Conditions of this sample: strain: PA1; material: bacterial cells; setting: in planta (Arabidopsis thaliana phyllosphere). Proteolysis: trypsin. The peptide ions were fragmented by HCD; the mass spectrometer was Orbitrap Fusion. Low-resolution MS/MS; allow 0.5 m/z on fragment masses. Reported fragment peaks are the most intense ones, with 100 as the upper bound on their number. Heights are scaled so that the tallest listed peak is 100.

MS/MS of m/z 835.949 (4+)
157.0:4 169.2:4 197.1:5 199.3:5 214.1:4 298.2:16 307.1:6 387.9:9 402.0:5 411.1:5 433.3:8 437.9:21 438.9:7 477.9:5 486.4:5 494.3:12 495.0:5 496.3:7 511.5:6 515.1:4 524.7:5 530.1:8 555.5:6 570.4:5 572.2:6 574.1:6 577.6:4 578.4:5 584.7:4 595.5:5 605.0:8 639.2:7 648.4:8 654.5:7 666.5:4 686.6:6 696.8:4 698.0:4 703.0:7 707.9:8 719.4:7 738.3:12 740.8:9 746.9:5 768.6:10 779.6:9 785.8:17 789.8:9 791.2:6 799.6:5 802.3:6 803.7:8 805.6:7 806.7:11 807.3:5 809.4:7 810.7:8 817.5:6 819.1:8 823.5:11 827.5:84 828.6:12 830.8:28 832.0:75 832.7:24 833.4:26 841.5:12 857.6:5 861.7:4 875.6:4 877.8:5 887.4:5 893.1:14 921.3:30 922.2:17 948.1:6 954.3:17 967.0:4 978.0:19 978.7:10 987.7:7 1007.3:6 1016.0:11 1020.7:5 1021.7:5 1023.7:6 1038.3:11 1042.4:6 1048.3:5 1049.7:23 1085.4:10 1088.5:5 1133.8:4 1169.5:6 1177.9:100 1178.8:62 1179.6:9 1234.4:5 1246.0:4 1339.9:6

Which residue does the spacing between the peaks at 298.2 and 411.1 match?
It works out to 112.9, which fits leucine or isoleucine (L/I) (residue mass 113.1).

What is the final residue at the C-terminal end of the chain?
Arginine, symbol R.

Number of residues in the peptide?
30 residues long.

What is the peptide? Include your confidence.
TPVLAIAAHIPSSEIGLNYFQATRPEELFR [0.99]

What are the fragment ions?
y15^2 921.3; y18^2 1085.4; y20^2 1177.9; y20^3 785.8; y21^2 1234.4; b2 199.3; b3 298.2; b4 411.1; b6 595.5; b7 666.5; b9^2 437.9; b10 987.7; b10^2 494.3; b16^2 779.6; b18^2 893.1; b7-H2O 648.4; b8-H2O 719.4; y16^2 or y26^3 978.0

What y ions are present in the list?
y15, y18, y20 and y21.

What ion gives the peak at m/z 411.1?
The peak at m/z 411.1 belongs to b4, i.e. the first 4 residues (TPVL), charge 1+.

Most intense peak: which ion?
Peak at m/z 1177.9, assigned y20^2: the last 20 residues (PSSEIGLNYFQATRPEELFR), charge 2+.